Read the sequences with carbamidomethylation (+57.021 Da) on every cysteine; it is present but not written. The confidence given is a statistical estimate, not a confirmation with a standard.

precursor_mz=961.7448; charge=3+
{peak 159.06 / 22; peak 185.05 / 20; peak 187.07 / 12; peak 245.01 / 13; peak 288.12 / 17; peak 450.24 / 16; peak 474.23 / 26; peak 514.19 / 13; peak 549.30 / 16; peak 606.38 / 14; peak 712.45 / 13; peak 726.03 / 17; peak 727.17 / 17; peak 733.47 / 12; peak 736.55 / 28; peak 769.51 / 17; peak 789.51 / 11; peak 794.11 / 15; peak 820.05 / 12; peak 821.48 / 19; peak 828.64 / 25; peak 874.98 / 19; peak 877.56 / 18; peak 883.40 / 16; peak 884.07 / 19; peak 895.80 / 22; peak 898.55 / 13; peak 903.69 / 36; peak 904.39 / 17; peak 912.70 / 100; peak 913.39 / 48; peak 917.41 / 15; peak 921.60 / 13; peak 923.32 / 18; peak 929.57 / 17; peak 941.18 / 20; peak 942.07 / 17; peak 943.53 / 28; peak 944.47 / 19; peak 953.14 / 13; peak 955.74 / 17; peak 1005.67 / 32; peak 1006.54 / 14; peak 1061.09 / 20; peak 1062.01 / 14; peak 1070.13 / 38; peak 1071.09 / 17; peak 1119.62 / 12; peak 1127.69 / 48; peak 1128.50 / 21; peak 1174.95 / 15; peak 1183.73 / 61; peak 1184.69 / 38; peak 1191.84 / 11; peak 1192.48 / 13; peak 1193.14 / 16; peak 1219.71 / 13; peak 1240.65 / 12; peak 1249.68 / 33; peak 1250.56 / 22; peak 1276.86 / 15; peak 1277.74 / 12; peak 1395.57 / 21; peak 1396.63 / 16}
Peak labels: {"185.05": "y1", "450.24": "y3", "726.03": "y11^2+", "159.06": "b2", "288.12": "b3", "733.47": "y12-H3PO4^2+", "941.18": "y16-H3PO4^2+", "1005.67": "y17-H3PO4^2+", "1070.13": "y18-H3PO4^2+", "1127.69": "y19-H3PO4^2+", "514.19": "b5-H2O", "1249.68": "y21-H3PO4^2+ or b11", "955.74": "parent-H2O^3+"}
Plausible peptides: {"TGEDEDEEDNDALLK[Label:13C(6)15N(2)]ENES[Phospho]PDVR[Label:13C(6)15N(4)]R[Label:13C(6)15N(4)]": "99%"}
Elemental formula: C92[13C]18H176N23[15N]10O54P; Precursor error: +1.4 ppm; Matched intensity: 23%; Bond coverage: 5 of 23; From protein: THO complex subunit 1 (THOC1, Q96FV9); Precursor neutral mass: 2882.213 Da

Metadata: Source species: Homo sapiens. The measurements were made on Orbitrap Fusion. Low-resolution MS/MS; allow 0.5 m/z on fragment masses.